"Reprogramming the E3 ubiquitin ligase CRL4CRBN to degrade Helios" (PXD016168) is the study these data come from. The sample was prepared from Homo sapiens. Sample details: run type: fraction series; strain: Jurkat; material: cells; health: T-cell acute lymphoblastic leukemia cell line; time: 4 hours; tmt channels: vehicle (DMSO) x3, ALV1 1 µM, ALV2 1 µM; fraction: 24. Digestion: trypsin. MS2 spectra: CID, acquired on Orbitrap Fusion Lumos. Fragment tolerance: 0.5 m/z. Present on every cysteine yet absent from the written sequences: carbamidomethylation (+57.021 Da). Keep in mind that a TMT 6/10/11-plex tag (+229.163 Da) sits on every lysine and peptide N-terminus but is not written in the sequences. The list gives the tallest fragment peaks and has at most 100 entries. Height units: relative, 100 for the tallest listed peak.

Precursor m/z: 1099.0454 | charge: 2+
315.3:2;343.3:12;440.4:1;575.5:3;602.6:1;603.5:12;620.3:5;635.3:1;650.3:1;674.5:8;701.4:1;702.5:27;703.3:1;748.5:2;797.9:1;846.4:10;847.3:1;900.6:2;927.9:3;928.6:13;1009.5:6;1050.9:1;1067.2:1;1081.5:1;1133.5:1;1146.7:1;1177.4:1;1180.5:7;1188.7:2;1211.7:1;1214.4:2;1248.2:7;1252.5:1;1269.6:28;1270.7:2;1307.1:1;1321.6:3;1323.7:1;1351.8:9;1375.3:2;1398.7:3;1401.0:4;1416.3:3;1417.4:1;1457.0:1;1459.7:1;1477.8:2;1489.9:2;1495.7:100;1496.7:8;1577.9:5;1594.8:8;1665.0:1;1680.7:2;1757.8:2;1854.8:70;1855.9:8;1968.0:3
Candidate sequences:
  LPYVPEPYYPESGWDR [99%]
Mods: only the fixed ones
Chemical formula: C102[13C]4H146N21[15N]O29
Calculated mass: 2196.0731 Da
Precursor error: +1.4 ppm
Backbone bonds with an ion: 10 of 15
Source protein: Complex I assembly factor TIMMDC1, mitochondrial (TIMMDC1, Q9NPL8)
Residues: 42-57
Stretches of unproven order: P7-Y8, P10-E11, G13-R16
Identified fragments:
a1	315.3
b1	343.3
b2	440.4
a3	575.5
b3	603.5
y5	620.3
a4	674.5
b4	702.5
b4 13C	703.3
y7	846.4
y7 13C	847.3
y15++	927.9
b6	928.6
y8	1009.5
b8	1188.7
y10	1269.6
y10 13C	1270.7
b9	1351.8
y11	1398.7
y12-H2O	1477.8
y12	1495.7
y12 13C	1496.7
b11	1577.9
y13	1594.8
b12	1665.0
y14	1757.8
y15	1854.8
y15 13C	1855.9